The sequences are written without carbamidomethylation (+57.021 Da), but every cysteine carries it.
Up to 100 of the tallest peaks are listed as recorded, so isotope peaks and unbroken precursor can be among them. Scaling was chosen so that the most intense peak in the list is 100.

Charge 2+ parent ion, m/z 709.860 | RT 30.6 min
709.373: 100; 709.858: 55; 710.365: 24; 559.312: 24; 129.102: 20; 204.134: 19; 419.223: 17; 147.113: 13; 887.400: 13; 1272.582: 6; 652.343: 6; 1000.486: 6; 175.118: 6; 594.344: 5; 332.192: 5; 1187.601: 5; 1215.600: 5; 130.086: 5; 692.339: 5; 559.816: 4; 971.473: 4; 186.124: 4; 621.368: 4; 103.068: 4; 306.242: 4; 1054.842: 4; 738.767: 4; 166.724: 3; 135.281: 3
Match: DADCRAVVISGAGK
Reliability: confident, 99%
Lower-ranked matches: none
Elemental formula: C57H99N19O21S
Calculated mass: 1417.6984 Da
Share of listed intensity explained: 59%
Bonds covered: 7 of 13
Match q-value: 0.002
Protein match: Delta(3,5)-Delta(2,4)-dienoyl-CoA isomerase, mitochondrial (ECH1, Q13011)
Position in protein: 99-112
Ion assignments:
147.113  y1
204.134  y2
332.192  y4
419.223  y5
559.312  y11^2
652.343  y13^2
887.400  b8
1000.486  b9
1272.582  b13
129.102  y1-H2O
130.086  y1-NH3
186.124  y2-H2O
709.858  prec^2
559.816  y11^2+i
710.365  prec^2+i

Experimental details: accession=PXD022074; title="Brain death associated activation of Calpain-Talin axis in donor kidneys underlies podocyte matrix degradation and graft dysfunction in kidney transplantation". Source organism: Homo sapiens. Experimental condition: run type: fraction series; material: kidney cortex biopsy, pooled; fraction: gel slice 17. The digesting enzyme was trypsin. Measured on Q Exactive HF.